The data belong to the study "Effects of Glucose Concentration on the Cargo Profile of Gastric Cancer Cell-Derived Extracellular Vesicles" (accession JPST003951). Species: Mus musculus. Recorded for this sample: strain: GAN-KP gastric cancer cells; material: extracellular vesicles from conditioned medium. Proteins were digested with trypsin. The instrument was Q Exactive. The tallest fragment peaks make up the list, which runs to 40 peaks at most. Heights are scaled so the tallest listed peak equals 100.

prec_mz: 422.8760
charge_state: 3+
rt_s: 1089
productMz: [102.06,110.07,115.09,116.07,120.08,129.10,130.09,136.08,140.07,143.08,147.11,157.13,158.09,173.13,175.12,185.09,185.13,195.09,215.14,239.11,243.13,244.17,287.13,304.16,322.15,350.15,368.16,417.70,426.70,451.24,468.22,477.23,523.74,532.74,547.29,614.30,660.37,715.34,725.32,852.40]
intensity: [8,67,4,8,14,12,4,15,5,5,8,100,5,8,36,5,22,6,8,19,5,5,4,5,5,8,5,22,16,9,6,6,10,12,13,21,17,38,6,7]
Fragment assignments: 175.12 is y1 +R; 451.24 is y3 +EF; 477.23 is y7 2+; 185.13 is b2 +AL; 158.09 is y1-NH3; 468.22 is y7-H2O 2+; 532.74 is y8-H2O 2+; 157.13 is a2; 102.06 is imm E; 120.08 is imm F
Proposed peptide: ALEM[+15.9949]LQNEFR
Confidence in the match: low
Alternatives: TIAEDNERYR (very low)
Precursor neutral mass: 1265.606 Da